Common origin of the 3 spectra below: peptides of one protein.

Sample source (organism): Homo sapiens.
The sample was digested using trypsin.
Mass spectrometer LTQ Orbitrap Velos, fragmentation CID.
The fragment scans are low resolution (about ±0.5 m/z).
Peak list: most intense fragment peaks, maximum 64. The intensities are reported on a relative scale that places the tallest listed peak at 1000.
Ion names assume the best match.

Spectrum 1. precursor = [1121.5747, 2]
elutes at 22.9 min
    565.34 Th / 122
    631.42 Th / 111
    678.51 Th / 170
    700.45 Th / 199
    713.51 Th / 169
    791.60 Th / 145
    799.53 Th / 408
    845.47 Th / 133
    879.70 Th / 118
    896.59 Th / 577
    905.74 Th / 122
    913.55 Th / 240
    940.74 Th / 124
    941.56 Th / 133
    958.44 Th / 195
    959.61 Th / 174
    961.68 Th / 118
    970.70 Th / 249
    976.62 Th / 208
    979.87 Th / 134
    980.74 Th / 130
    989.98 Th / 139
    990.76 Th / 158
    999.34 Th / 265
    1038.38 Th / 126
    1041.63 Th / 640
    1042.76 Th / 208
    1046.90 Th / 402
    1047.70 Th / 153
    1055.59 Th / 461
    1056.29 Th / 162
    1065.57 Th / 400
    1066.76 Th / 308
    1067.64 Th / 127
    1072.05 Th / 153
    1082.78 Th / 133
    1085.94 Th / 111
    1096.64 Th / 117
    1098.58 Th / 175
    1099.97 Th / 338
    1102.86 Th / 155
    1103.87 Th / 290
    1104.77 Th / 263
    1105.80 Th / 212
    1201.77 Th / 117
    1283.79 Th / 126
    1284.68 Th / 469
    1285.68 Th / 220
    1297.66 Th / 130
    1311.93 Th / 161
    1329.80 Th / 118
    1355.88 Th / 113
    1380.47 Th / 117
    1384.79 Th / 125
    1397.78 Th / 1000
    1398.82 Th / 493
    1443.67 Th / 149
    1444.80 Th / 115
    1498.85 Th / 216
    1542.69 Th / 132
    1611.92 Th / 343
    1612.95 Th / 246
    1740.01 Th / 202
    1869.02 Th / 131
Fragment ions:
y6 631.42
y8 845.47
y11 1201.77
y12 1329.80
y13 1443.67
b6 700.45
b7 799.53
b8 913.55
b9 1041.63
b10 1098.58
b11 1284.68
b12 1397.78
b13 1498.85
b14 1611.92
b15 1740.01
b16 1869.02
b17 2+ 970.70
b19 2+ 1055.59
y9-NH3 941.56
b8-NH3 896.59
b9 iso1 1042.76
b11 iso1 1285.68
b12 iso1 1398.82
y13 iso1 1444.80
b14 iso1 1612.95
Top hit: RVEESVVNQGWITLQEAGIN (99%)

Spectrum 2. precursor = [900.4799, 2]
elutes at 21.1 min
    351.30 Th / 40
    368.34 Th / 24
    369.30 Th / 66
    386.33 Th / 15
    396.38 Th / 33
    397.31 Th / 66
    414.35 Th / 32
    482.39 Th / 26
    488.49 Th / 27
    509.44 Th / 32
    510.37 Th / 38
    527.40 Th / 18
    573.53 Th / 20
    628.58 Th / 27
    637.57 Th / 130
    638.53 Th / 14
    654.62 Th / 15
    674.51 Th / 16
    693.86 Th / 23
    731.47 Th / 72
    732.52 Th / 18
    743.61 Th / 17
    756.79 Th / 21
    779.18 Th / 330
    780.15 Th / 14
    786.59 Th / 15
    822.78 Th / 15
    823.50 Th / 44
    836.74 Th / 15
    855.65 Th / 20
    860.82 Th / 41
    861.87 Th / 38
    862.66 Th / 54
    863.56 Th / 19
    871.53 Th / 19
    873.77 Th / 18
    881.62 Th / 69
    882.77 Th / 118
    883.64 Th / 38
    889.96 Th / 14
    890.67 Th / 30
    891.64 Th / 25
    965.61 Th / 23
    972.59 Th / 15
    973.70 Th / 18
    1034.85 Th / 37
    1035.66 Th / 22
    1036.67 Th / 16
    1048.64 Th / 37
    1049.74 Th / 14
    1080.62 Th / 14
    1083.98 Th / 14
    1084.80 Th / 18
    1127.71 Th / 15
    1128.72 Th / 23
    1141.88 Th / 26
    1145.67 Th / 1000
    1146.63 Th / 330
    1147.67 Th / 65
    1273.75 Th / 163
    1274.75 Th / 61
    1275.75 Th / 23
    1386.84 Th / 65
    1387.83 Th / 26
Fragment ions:
y4 488.49
y6 674.51
y7 731.47
y8 862.66
y9 1048.64
y10 1145.67
y10 2+ 573.53
y11 1273.75
y12 1386.84
y12 2+ 693.86
y14 2+ 779.18
b4 414.35
y10-NH3 1128.72
b4-H2O 396.38
b4-NH3 397.31
b5-H2O 509.44
b5-NH3 510.37
y11 2+ or b6-H2O 637.57
y7 iso1 732.52
y8 iso1 863.56
y9 iso1 1049.74
y10 iso1 1146.63
y11 iso1 1274.75
y12 iso1 1387.83
Top hit: QDGIIKPWMGGEISLR (99%)

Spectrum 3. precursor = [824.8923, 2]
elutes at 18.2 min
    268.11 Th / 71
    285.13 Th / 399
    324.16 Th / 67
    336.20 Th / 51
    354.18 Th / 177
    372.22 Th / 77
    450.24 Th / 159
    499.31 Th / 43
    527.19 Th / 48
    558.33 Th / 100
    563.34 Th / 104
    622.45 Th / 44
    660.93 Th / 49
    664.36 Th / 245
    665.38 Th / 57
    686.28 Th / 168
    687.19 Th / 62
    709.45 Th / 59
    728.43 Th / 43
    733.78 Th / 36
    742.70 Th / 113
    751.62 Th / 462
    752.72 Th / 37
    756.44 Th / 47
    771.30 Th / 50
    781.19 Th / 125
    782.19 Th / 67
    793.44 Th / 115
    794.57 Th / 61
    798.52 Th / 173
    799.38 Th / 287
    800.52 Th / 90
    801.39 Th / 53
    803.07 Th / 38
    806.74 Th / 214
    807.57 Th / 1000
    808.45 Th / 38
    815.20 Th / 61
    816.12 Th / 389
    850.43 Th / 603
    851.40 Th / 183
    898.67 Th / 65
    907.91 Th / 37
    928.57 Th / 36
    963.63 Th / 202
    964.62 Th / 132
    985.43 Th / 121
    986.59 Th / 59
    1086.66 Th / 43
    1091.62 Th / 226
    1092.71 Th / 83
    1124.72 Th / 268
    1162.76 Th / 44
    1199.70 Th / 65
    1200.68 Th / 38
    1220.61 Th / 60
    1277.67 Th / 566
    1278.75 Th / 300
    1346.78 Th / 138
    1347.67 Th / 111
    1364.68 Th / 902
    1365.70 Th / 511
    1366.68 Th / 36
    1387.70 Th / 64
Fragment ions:
y4 450.24
y5 563.34
y6 664.36
y7 793.44
y8 850.43
y9 963.63
y10 1091.62
y11 1220.61
y12 1277.67
y13 1364.68
y14 2+ 751.62
b2 285.13
b3 372.22
b5 558.33
b6 686.28
b7 799.38
b9 985.43
b11 1199.70
b13 1387.70
b2-NH3 268.11
b3-H2O 354.18
a7 771.30
precursor-H2O 2+ 816.12
y6 iso1 665.38
b6 iso1 687.19
y7 iso1 794.57
b7 iso1 800.52
y8 iso1 851.40
y9 iso1 964.62
b9 iso1 986.59
y10 iso1 1092.71
b11 iso1 1200.68
y12 iso1 1278.75
y13 iso1 1365.70
Top hit: FHSGEQLGETLGMSR (99%)

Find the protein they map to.
Bifunctional ligase/repressor BirA (birA, P06709, Escherichia coli).

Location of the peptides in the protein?
FHSGEQLGETLGMSR (19-33), RVEESVVNQGWITLQEAGIN (213-232), QDGIIKPWMGGEISLR (302-317).

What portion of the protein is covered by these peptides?
51 of 321 residues, which is 16%.